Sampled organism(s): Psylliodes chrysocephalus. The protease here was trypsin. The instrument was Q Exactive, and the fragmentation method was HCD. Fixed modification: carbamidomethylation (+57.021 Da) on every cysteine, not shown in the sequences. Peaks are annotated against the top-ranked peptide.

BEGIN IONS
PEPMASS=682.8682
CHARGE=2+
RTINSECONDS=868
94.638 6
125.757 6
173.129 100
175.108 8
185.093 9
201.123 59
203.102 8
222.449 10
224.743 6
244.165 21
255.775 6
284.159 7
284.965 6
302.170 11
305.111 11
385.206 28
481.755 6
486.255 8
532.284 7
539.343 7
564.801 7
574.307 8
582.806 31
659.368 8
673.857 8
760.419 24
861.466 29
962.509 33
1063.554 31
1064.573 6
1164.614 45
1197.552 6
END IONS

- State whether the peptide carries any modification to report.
  Nope.

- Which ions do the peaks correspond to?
  y2+ at 244.165, y6+ at 659.368, y7+ at 760.419, y8+ at 861.466, y9+ at 962.509, y9++ at 481.755, y10+ at 1063.554, y10++ at 532.284, y11+ at 1164.614, y11++ at 582.806, b2+ at 201.123, b3+ at 302.170, b3-H2O+ at 284.159, b4-H2O+ at 385.206, b5-H2O+ at 486.255, a2+ at 173.129, precursor-H2O++ at 673.857, int(TT-CO) at 175.108, int(TT-H2O) at 185.093, int(TT) at 203.102

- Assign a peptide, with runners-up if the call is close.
  SITTTTTTGEKPK
Conf.: confident, 99%

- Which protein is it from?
  H15 domain-containing protein (PSYICH_LOCUS8053, A0A9P0CQA8), residues 144 to 156.

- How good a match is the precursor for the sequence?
  The error is +1.7 ppm, given a calculated m/z of 682.8670.

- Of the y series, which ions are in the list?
  y2, y6, y7, y8, y9, y10 and y11.

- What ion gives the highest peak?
  Assignment for m/z 173.129: a2+, i.e. the first 2 residues (SI), charge 1+, minus CO.